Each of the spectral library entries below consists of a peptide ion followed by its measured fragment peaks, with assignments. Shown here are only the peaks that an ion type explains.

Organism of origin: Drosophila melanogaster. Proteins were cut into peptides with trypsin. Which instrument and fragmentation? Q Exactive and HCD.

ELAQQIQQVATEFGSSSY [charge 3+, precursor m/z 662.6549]
101.071 35 Q immonium
102.055 10 a1
120.081 47 F immonium
136.076 70 Y immonium
147.076 6 int. SS-CO
155.081 8 int. AT-H2O
157.061 7 int. SS-H2O
173.092 5 int. AT
175.071 7 int. SS
182.081 100 y1
200.103 18 int. AQ
205.097 11 int. FG
213.086 6 int. TE-H2O
215.139 23 a2
225.123 10 b2-H2O
231.096 12 int. TE
242.150 10 int. QI
243.134 14 b2
251.103 9 y2-H2O
257.124 22 int. QQ
269.113 46 y2
274.119 7 int. FGS-H2O
284.124 8 int. ATE-H2O
292.129 9 int. FGS
296.160 12 b3-H2O
302.136 6 int. ATE
313.187 11 int. LAQ
328.161 11 int. AQQ
370.208 10 int. QQI
424.217 13 b4-H2O
441.245 13 int. LAQQ
442.229 9 b4
498.269 7 int. QQIQ
552.277 23 b5-H2O
570.289 25 b5
665.361 13 b6-H2O
683.373 19 b6
811.430 8 b7
921.486 5 b8-H2O
939.489 17 b8
1038.562 5 b9
Estimated probability: 0.99

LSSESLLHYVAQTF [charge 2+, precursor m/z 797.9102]
101.071 30 Q immonium
102.055 11 E immonium
110.072 37 H immonium
120.081 100 F immonium
136.076 37 Y immonium
166.086 72 y1
173.128 37 a2
183.113 13 b2-H2O
200.103 31 int. AQ
201.123 33 b2
212.103 15 int. QT-H2O
217.082 9 int. SE
230.113 9 int. QT
249.123 21 y2-H2O
251.150 10 int. LH
267.134 86 y2
270.145 16 b3-H2O
377.182 18 y3-H2O
400.195 12 int. HYV
414.211 13 int. LHY
471.237 13 int. HYVA
599.299 16 b6-H2O
617.315 10 b6
839.464 10 a8
867.456 36 b8
1002.526 14 a9
1030.522 42 b9
1129.589 32 b10
1200.624 28 b11
1328.684 12 b12
Estimated probability: 0.95

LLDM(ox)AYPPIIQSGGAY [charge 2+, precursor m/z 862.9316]
101.071 20 Q immonium
136.076 83 Y immonium
182.081 46 y1
186.087 10 int. GGA
199.180 11 a2
202.082 31 int. SGG
253.118 19 y2
273.119 31 int. QSG
308.196 40 int. PPI
334.106 41 int. DM(ox)A
342.205 11 b3
376.151 14 int. LDM(ox)
382.142 16 int. M(ox)AY
421.280 58 int. PPII
447.190 20 int. LDM(ox)A
454.191 9 y5
497.170 16 int. DM(ox)AY
532.276 12 a5
549.339 43 int. PPIIQ
560.274 18 b5
564.238 10 y6-H2O
582.253 20 y6
636.373 13 int. PPIIQS
659.339 23 b6-CH4SO
695.341 22 y7
723.336 33 b6
1002.524 100 y10
1030.527 26 b9
Estimated probability: 0.99

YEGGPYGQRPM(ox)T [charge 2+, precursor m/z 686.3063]
102.055 9 y1-H2O
136.076 100 Y immonium
212.103 9 int. GGP
265.118 57 a2
293.112 29 b2
350.135 9 b3
364.153 10 y3
483.229 19 y8^2
520.258 12 y4
705.335 43 y6
868.393 20 y7
901.456 17 y8-CH4SO
958.469 7 y9-CH4SO
965.449 18 y8
1015.492 38 y10-CH4SO
1022.464 8 y9
1079.491 31 y10
Estimated probability: 0.95

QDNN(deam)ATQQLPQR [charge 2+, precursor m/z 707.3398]
101.071 17 a1
175.119 39 y1
216.098 8 a2
226.082 15 b2-H2O
226.118 6 int. PQ
227.066 11 b2-NH3
230.114 10 int. TQ
244.093 14 b2
286.151 5 y2-NH3
340.124 7 b3-H2O
341.109 12 b3-NH3
358.135 9 b3
383.204 13 y3-NH3
400.230 100 y3
455.151 18 b4-H2O
513.314 25 y4
641.372 22 y5
698.340 14 parent-H2O^2
698.837 16 parent-H2O^2 iso1
769.429 16 y6
870.480 56 y7
941.514 30 y8
1056.543 19 y9
1170.581 14 y10
Estimated probability: 0.99